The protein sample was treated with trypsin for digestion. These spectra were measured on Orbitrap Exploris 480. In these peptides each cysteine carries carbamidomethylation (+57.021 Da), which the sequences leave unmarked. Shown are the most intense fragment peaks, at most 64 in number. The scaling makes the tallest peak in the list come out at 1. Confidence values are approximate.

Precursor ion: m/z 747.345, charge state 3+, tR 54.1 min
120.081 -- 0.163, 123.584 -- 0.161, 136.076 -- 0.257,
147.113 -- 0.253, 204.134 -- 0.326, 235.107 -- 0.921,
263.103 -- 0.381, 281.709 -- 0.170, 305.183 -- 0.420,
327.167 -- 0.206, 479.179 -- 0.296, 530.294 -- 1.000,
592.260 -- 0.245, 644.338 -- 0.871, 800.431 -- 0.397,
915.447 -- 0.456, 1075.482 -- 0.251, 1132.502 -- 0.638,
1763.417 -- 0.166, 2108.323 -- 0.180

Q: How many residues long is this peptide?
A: Length: 22 residues.

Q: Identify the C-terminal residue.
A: Residue: lysine (K).

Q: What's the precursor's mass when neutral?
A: Mass (neutral) 2239.013 Da, computed as (m/z − 1.00728) × 3.

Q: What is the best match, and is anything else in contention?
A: DFTDITAGSSIGCDGVNPQTGK - 0.99

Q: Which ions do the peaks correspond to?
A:
120.081  imm. F
147.113  y1
204.134  y2
235.107  a2
263.103  b2
305.183  y3
327.167  internal PQT
479.179  b4
530.294  y5
592.260  b5
644.338  y6
800.431  y8
915.447  y9
1075.482  y10
1132.502  y11

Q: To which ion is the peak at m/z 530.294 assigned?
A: The m/z 530.294 peak is y5, meaning the last 5 residues (PQTGK), charge 1+.

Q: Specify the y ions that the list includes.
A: y1, y2, y3, y5, y6, y8, y9, y10 and y11.

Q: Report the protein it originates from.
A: tripeptidyl-peptidase II (AO090166000084, Q2U9N2, Aspergillus oryzae), residues 533 to 554.